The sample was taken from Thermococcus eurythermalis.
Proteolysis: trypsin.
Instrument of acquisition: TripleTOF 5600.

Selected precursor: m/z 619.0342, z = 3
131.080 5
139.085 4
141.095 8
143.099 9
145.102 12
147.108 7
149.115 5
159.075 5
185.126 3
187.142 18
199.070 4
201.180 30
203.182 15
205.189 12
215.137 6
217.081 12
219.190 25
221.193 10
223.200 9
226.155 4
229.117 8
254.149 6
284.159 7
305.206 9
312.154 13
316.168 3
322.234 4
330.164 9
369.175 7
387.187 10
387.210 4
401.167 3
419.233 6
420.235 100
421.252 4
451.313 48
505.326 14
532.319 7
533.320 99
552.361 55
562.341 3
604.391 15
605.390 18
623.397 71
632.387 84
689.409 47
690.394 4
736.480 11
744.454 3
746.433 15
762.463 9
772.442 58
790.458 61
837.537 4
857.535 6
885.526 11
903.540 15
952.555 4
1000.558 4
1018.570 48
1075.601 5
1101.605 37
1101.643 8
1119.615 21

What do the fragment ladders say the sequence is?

A precursor at m/z 619.0342 with charge 3+ means a neutral mass of 1854.081 Da.

Reading the y ions from the C-terminus, with water plus a proton (19.018) as the start:
y1 451.313: +432.295 = K(+304.21)
y2 552.361: +101.048 = T
y3 623.397: +71.036 = A
y4 736.480: +113.083 = L/I
y5 837.537: +101.057 = T
y6 952.555: +115.018 = D
Step from the last y ion to MH+: 902.53 = unidentified residues

Take a proton (1.007) as the start and read the b series from the N-terminus:
b1 420.235: +419.228 = D with the terminal +304.21
b2 533.320: +113.085 = L/I
b3 632.387: +99.067 = V
b4 689.409: +57.022 = G
b5 790.458: +101.049 = T
b6 903.540: +113.082 = L/I
b7 1018.570: +115.030 = D
b8 1119.615: +101.045 = T

Matched to [+304.2054]-DLVGTLDTIATK[+304.2054], 1854.092 Da calc. Note that the steps do not separate L from I.

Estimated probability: 99%
Annotated peaks:
internal GT-CO 131.080
internal GT 159.075
internal IA 185.126
internal TL-CO 187.142
internal DT-H2O 199.070
internal TL 215.137
internal DT 217.081
internal LD 229.117
internal TLD-H2O 312.154
internal TLD 330.164
internal GTLD 387.187
b1 420.235
y1 451.313
a2 505.326
b2 533.320
y2 552.361
a3 604.391
y3-H2O 605.390
y3 623.397
b3 632.387
b4 689.409
y4 736.480
a5 762.463
b5-H2O 772.442
b5 790.458
y5 837.537
b6-H2O 885.526
b6 903.540
y6 952.555
b7-H2O 1000.558
b7 1018.570
b8-H2O 1101.605
b8 1119.615